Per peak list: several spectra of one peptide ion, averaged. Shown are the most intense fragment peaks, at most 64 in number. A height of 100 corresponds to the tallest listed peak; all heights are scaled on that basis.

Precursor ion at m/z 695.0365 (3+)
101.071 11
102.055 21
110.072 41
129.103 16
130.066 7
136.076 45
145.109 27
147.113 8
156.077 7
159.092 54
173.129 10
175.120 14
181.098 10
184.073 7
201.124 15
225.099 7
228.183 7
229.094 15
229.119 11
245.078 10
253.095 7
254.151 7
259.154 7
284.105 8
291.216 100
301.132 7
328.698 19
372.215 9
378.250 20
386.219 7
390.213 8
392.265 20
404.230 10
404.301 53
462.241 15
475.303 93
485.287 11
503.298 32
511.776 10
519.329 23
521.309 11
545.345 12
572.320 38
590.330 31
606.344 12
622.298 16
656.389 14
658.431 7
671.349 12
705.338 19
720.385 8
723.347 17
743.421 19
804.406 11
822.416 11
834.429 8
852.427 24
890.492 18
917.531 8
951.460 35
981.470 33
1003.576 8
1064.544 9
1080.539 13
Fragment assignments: 102.055 [imm E]; 110.072 [imm H]; 145.109 [tag ion]; 173.129 [internal-LS-CO]; 201.124 [internal-LS]; 225.099 [internal-SH]; 229.119 [internal-EV]; 245.078 [internal-DE]; 253.095 [internal-HD]; 291.216 [y1]; 328.698 [y4 2+]; 372.215 [y5 2+]; 390.213 [b3]; 404.301 [y2]; 475.303 [a4]; 485.287 [b4-H2O]; 503.298 [b4]; 519.329 [y3]; 572.320 [b5-H2O]; 590.330 [b5]; 656.389 [y4]; 743.421 [y5]; 852.427 [b7]; 890.492 [y6]; 981.470 [b8]; 1003.576 [y7]; 1080.539 [b9]
Candidate: (itraq4)-TSGLSFDEVLFSHDIK(itraq4), probability 99%
Modified residues: an iTRAQ 4-plex tag on the N-terminus and an iTRAQ 4-plex tag on K16; Chemical formula: C89[13C]6H147N21[15N]2O29; Order taken from the database: T1-G3, F6-D7

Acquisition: The biological source of the sample is Plasmodium falciparum. Fragmentation used: HCD.